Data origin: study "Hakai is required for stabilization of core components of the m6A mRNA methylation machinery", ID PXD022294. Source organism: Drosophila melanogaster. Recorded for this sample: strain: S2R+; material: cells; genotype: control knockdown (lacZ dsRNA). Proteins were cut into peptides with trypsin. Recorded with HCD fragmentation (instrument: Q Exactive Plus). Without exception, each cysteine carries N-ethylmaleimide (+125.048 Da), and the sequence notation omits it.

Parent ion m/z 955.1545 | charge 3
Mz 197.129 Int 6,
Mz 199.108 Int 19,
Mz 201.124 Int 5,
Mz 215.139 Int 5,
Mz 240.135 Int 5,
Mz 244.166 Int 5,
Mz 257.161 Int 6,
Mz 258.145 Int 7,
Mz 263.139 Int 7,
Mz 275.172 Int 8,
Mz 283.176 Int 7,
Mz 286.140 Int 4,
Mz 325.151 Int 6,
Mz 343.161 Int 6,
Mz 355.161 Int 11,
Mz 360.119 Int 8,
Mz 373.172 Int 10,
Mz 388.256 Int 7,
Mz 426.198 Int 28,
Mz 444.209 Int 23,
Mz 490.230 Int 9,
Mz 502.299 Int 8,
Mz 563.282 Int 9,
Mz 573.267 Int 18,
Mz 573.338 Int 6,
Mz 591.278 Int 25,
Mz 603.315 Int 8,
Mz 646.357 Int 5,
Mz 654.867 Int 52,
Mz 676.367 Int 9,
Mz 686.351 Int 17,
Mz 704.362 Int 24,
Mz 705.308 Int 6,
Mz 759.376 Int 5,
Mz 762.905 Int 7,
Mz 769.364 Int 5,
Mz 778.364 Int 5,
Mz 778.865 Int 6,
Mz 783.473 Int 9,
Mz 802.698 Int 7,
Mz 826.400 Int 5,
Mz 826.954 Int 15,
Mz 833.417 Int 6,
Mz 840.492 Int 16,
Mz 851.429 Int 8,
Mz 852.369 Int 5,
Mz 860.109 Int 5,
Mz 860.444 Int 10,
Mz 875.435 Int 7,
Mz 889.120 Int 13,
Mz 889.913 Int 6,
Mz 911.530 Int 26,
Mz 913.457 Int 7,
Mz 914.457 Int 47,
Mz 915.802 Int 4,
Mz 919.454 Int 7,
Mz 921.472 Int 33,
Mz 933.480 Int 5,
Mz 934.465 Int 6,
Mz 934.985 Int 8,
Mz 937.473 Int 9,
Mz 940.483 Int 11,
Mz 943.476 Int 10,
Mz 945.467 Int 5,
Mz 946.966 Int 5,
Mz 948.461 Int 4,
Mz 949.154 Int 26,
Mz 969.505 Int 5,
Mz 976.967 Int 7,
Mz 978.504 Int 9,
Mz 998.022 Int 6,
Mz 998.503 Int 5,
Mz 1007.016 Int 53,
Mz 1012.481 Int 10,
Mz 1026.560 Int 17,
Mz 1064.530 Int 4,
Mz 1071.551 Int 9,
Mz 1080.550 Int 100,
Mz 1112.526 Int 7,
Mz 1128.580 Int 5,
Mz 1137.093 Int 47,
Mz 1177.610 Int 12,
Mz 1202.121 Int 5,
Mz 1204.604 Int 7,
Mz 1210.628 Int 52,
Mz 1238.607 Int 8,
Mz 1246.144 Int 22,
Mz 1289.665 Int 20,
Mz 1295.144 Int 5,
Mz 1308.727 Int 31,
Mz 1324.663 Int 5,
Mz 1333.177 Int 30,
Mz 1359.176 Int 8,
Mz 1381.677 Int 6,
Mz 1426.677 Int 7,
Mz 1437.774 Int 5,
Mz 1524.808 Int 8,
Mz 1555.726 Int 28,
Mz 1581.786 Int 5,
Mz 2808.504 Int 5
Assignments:
| m/z | ion |
|---|---|
| 275.172 | y2 +QK |
| 388.256 | y3 +L |
| 502.299 | y4 +N |
| 573.338 | y5 +A |
| 783.473 | y7 +PL |
| 840.492 | y8 +G |
| 911.530 | y9 +A |
| 1026.560 | y10 +D |
| 1308.727 | y13 +PGK |
| 654.867 | y13 2+ |
| 1437.774 | y14 +E |
| 1524.808 | y15 +S |
| 762.905 | y15 2+ |
| 826.954 | y16 2+ +K |
| 934.985 | y18 2+ +TD |
| 978.504 | y19 2+ +S |
| 1007.016 | y20 2+ +G |
| 1080.550 | y21 2+ +F |
| 1137.093 | y22 2+ +I |
| 1210.628 | y23 2+ +F |
| 1246.144 | y24 2+ +A |
| 1289.665 | y25 2+ +S |
| 860.109 | y25 3+ |
| 1333.177 | y26 2+ +S |
| 889.120 | y26 3+ |
| 921.472 | y27 3+ +P |
| 199.108 | b2 +TP |
| 286.140 | b3 +S |
| 373.172 | b4 +S |
| 444.209 | b5 +A |
| 591.278 | b6 +F |
| 704.362 | b7 +I |
| 851.429 | b8 +F |
| 1426.677 | b14 |
| 1555.726 | b15 +E |
| 778.364 | b15 2+ |
| 919.454 | b18 2+ +PGK |
| 976.967 | b19 2+ +D |
| 1012.481 | b20 2+ +A |
| 1238.607 | b25 2+ |
| 1295.144 | b26 2+ +L |
| 1359.176 | b27 2+ +Q |
| 257.161 | y2-H2O |
| 646.357 | y13-NH3 2+ |
| 969.505 | y19-H2O 2+ |
| 998.503 | y20-NH3 2+ |
| 1071.551 | y21-H2O 2+ |
| 1128.580 | y22-NH3 2+ |
| 1202.121 | y23-NH3 2+ |
| 1324.663 | y26-NH3 2+ |
| 355.161 | b4-H2O |
| 426.198 | b5-H2O |
| 573.267 | b6-H2O |
| 686.351 | b7-H2O |
| 833.417 | b8-H2O |
| 769.364 | b15-H2O 2+ |
| 258.145 | a3 |
| 563.282 | a6 |
| 676.367 | a7 |
| 949.154 | prec-H2O 3+ |
| 283.176 | internal-PGK |
| 343.161 | internal-PSSA |
| 490.230 | internal-PSSAF |
| 603.315 | internal-PSSAFI |
| 778.865 | b15 2+ 13C |
| 860.444 | y25 3+ 13C |
Plausible peptides:
1. TPSSAFIFGSTDKSEPGKDAGPLANLQK - 99%
Theoretical neutral mass: 2862.4400 Da; Error: +0.6 ppm; Cleavages seen: 23 of 27; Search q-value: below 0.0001; Protein's organism: Drosophila melanogaster